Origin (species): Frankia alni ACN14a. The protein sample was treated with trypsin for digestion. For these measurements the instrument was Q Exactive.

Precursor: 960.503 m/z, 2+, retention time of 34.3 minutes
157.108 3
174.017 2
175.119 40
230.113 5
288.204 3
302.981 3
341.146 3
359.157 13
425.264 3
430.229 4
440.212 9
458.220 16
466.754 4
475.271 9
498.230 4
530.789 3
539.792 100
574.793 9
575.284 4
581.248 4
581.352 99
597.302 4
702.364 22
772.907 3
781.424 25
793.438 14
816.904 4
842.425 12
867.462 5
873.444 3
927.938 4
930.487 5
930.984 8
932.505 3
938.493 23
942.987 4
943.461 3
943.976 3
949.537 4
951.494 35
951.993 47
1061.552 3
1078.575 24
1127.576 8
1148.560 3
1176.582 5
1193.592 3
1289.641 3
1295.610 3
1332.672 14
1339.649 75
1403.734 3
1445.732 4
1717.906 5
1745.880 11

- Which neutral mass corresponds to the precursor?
  1918.991 Da, the result of (m/z minus 1.00728) times 2.

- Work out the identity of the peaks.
  175.119  y1 +R
288.204  y2 +L
425.264  y3 +H
581.352  y5 +GV
793.438  y7 +PD
949.537  y8 +R
1078.575  y9 +E
539.792  y9++
1193.592  y10 +D
597.302  y10++
781.424  y14++
230.113  b3 +TGA
359.157  b4 +E
458.220  b5 +V
842.425  b9
1127.576  b11 +ER
1339.649  b13 +PD
816.904  b16++ +GVH
1745.880  b17 +L
873.444  b17++
157.108  y1-H2O
932.505  y8-NH3
1061.552  y9-NH3
530.789  y9-H2O++
1176.582  y10-NH3
1332.672  y12-NH3
1445.732  y13-NH3
772.907  y14-NH3++
341.146  b4-H2O
440.212  b5-H2O
430.229  a5
951.494  p-H2O++
951.993  p-NH3++
498.230  int(DERP)

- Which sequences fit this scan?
  TGAEVIGVDERPDGVHLR
Chance of being right: 0.99

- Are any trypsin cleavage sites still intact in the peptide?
  Missed cleavages: none.